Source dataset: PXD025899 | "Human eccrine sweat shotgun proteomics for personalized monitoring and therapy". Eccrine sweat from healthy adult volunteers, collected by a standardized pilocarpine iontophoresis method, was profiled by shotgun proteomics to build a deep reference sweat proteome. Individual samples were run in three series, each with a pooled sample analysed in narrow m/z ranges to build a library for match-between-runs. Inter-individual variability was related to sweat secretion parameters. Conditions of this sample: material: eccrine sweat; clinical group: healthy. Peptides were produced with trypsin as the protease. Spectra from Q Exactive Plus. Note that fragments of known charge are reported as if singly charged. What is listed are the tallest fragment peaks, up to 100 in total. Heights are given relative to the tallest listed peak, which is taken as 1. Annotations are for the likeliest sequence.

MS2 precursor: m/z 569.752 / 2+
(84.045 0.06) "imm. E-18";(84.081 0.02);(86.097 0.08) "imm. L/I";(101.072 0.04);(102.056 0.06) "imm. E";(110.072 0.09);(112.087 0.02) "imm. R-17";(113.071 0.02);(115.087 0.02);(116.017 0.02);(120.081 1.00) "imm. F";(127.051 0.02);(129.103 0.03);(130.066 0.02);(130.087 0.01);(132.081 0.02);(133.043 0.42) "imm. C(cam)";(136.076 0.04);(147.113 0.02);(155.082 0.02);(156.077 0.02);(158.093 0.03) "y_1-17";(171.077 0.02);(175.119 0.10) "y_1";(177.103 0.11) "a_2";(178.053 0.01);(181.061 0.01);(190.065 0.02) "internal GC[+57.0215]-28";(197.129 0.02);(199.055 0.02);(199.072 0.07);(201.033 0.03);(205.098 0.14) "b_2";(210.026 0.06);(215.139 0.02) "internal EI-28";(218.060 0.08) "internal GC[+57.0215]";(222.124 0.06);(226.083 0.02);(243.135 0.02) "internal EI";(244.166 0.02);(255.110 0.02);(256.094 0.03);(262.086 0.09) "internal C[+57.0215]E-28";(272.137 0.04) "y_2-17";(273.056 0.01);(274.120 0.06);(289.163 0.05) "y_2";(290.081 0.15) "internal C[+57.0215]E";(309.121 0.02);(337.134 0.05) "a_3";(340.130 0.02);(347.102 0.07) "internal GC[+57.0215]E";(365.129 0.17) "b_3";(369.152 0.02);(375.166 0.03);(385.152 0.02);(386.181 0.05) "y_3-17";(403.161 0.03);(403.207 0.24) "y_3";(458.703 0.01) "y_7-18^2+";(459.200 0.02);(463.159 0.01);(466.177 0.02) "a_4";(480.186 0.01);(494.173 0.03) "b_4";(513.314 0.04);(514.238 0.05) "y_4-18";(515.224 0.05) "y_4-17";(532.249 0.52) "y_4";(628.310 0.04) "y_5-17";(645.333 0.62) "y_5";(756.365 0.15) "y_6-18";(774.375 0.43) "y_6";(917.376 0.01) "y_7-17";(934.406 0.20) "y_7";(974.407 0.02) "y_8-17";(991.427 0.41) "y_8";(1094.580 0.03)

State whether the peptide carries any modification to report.
Yes. Modification(s): carbamidomethylation on C3.

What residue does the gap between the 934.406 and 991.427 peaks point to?
The observed gap, 57.021, agrees with the residue mass of glycine (G), 57.021.

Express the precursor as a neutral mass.
Subtract 1.00728 from the m/z and multiply the result by 2: 1137.489 Da.

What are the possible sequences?
FGC[+57.0215]EIENNR (very strong)